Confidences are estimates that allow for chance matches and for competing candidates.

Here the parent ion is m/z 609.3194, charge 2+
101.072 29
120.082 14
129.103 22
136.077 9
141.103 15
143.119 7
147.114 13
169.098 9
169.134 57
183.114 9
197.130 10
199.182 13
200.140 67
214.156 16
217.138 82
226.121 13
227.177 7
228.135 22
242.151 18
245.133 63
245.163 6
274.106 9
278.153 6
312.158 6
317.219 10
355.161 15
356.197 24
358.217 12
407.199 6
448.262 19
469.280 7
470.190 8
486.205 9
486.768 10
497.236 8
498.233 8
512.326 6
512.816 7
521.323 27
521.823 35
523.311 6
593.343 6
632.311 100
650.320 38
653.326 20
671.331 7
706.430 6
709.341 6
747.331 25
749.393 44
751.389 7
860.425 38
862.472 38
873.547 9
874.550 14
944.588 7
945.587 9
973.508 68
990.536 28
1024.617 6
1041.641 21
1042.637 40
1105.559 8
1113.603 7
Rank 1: LMILDPQEMK
Reliability: 99%
Modifications: none
Molecular formula: C53H92N12O16S2
Theoretical neutral mass: 1216.6196 Da
Bond coverage: 6 of 9
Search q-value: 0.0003
Source protein: Adenylyl-sulfate reductase subunit beta (aprB, A0A4P6HNY9)
Neutral mass: 1216.624 Da
Cleavage: one end was not made by the enzyme
Ions assigned: 147.11 -> y1, 278.15 -> y2, 407.20 -> y3, 632.31 -> y5, 860.43 -> y7, 973.51 -> y8, 245.13 -> b2, 358.22 -> b3, 129.10 -> y1-H2O, 217.14 -> a2, 355.16 -> int. PQE, 470.19 -> int. DPQE, 486.21 -> int. PQEM, 101.07 -> immonium Q

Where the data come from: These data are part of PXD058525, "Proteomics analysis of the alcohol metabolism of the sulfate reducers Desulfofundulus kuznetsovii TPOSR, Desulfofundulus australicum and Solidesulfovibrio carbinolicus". Conditions of this sample: material: cells; genotype: wild type; treatment: electron donor: methanol; dose: 20 mM; medium: sulfate basal medium with cobalt and vitamin B12; time: mid-exponential phase. The peptides come from proteins digested with trypsin. The measurements used Orbitrap Exploris 480 as the mass spectrometer and HCD for fragmentation.